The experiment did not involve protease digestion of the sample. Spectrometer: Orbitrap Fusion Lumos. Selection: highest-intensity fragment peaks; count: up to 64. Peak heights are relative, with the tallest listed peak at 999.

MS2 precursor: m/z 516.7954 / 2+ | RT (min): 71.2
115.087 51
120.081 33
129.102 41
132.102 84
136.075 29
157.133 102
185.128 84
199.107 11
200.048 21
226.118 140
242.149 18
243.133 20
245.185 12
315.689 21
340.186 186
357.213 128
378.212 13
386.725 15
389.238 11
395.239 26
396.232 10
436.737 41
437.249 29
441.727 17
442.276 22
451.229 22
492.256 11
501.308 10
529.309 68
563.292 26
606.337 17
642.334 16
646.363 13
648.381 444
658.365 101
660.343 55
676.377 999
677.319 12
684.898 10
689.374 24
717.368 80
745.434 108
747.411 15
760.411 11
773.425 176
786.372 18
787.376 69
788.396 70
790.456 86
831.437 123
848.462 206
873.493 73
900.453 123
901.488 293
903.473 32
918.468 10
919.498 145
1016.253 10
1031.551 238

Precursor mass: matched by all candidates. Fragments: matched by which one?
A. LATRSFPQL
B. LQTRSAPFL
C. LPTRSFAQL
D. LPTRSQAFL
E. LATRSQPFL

Candidate A, LATRSFPQL. Counting the matched b and y ions gives 11 for A, 4 for B, 4 for C, 3 for D and 8 for E.

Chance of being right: 0.99
Peaks accounted for: 120.081: immonium F | 132.102: y1 | 157.133: a2 | 185.128: b2 | 226.118: internal-PQ | 242.149: y2-H2O | 243.133: y2-NH3 | 340.186: y3-NH3 | 357.213: y3 | 378.212: b7-H2O²⁺ | 442.276: b4 | 492.256: internal-TRSF | 529.309: b5 | 648.381: a6 | 658.365: b6-H2O | 676.377: b6 | 745.434: a7 | 747.411: y6 | 773.425: b7 | 831.437: y7-NH3 | 848.462: y7 | 873.493: a8 | 901.488: b8 | 919.498: y8